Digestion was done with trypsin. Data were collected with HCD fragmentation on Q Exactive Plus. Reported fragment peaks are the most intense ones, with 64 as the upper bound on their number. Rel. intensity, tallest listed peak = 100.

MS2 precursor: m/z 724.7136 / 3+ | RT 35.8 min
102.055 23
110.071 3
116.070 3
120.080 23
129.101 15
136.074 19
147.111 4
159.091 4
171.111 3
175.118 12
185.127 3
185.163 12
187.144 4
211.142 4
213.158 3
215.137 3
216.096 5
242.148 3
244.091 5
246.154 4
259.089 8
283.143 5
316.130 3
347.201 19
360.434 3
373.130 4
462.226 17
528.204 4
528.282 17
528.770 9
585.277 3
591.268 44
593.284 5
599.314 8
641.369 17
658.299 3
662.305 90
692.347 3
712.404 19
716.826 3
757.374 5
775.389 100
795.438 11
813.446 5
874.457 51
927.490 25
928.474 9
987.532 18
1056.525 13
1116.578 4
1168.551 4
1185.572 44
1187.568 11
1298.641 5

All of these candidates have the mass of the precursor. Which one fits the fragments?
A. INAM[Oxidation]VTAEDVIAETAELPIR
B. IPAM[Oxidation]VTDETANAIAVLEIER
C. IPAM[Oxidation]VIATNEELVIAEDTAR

C (IPAM[Oxidation]VIATNEELVIAEDTAR). Matching the b and y ions to the spectrum gives 1 for A, 3 for B and 18 for C.

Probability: 98%
Peak labels: y7 (775.389), y6 (662.305), y8 (874.457), b11 (1185.572), y5 (591.268), b9 (927.490), immonium E (102.055), b7 (712.404), y3 (347.201), y9 (987.532), y4 (462.226), b6 (641.369), b5 (528.282), b10 (1056.525), internal-VI-CO (185.163), y1 (175.118), b8-H2O (795.438), internal-PAM[Oxidation]VIA (599.314), internal-EE (259.089), internal-TN (216.096), y7-H2O (757.374), internal-NE (244.091), b8 (813.446), b11-NH3 (1168.551), y2 (246.154), internal-NEE (373.130), y10 (1116.578), b2 (211.142), internal-VI (213.158), internal-PAM[Oxidation] (316.130), internal-IA (185.127)